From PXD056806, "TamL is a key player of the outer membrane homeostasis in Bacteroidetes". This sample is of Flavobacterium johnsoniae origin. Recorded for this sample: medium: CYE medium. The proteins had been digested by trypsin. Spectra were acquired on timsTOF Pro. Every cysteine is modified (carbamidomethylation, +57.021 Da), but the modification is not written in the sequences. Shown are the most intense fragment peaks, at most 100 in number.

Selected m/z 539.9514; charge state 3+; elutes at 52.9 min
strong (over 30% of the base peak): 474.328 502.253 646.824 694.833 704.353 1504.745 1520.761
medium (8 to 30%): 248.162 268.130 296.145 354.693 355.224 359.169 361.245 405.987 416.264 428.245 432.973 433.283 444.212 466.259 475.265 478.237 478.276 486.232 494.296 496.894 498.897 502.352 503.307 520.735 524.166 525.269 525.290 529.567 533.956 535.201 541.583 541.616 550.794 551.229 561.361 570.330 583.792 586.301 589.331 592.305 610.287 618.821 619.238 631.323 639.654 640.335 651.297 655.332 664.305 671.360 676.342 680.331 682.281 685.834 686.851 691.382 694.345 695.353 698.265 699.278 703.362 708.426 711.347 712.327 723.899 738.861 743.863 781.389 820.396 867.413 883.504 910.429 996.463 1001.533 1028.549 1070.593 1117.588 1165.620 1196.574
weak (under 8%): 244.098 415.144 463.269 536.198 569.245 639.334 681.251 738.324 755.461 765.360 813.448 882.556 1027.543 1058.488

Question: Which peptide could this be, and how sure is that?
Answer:
1. VLQHSDTEFSLITK	99%

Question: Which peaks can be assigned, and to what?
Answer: y2 +TK = 248.162 | y3 +I = 361.245 | y4 +L = 474.328 | y5 +S = 561.361 | y6 +F = 708.426 | y11++ = 639.334 | y12++ +Q = 703.362 | b4 = 478.276 | b6 +SD = 680.331 | b7 +T = 781.389 | b8 +E = 910.429 | y12-H2O++ = 694.345 | y12-NH3++ = 694.833 | b9-NH3++ = 520.735 | parent-H2O+++ = 533.956

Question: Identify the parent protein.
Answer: Uncharacterized protein (Fjoh_2059, A5FI83), residues 1737 to 1750.

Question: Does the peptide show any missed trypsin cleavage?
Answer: No missed cleavages.